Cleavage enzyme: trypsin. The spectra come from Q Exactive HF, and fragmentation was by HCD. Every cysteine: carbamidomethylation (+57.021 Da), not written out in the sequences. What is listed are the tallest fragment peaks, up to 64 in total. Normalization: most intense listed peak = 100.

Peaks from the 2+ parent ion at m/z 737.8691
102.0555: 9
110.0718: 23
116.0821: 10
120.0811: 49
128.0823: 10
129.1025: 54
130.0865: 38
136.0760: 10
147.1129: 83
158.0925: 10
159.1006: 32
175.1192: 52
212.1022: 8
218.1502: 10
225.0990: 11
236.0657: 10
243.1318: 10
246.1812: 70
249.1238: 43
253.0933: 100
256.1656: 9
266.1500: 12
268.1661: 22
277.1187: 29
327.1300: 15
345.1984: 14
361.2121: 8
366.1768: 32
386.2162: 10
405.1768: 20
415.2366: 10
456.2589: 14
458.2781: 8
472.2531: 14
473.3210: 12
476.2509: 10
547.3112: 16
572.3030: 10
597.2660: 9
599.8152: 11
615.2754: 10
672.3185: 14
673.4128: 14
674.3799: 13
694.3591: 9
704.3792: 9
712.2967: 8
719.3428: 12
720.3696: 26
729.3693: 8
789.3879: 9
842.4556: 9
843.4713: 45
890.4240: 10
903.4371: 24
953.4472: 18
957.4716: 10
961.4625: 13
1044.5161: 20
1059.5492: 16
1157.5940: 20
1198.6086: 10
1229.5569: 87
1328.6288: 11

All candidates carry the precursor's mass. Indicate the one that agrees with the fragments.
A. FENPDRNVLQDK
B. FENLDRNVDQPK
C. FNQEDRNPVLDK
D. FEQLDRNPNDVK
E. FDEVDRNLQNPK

The answer is D, FEQLDRNPNDVK.

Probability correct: 0.99
Explained peaks: Imm-E (102.0555) | Imm-F (120.0811) | y1-H2O (129.1025) | y1-NH3 (130.0865) | y1 (147.1129) | y2 (246.1812) | a2 (249.1238) | b2 (277.1187) | int PND (327.1300) | y3 (361.2121) | b3 (405.1768) | y5 (572.3030) | y10^2+ (599.8152) | b10^2+ (615.2754) | b6 (789.3879) | y7 (842.4556) | b7 (903.4371) | y8 (957.4716) | y10 (1198.6086) | b10 (1229.5569) | b11 (1328.6288)